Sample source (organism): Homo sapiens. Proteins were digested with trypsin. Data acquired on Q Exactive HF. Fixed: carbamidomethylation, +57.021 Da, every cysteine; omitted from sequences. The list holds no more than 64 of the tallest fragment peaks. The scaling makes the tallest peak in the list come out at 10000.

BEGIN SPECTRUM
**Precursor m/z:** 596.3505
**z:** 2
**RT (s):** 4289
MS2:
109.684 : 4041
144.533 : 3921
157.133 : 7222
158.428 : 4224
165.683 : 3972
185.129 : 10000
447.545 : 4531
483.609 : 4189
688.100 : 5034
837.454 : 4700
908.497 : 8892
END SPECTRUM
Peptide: LAVASFLALMR
Match confidence: 0.90
Mods: none; Precursor error: +1.6 ppm; Share of listed intensity explained: 51%; Organism: Homo sapiens; Precursor neutral mass: 1190.686 Da; Residues the ladder does not order: L1-A2, S5-R11
Annotated peaks: 837.454 [y7], 908.497 [y8], 185.129 [b2], 157.133 [a2]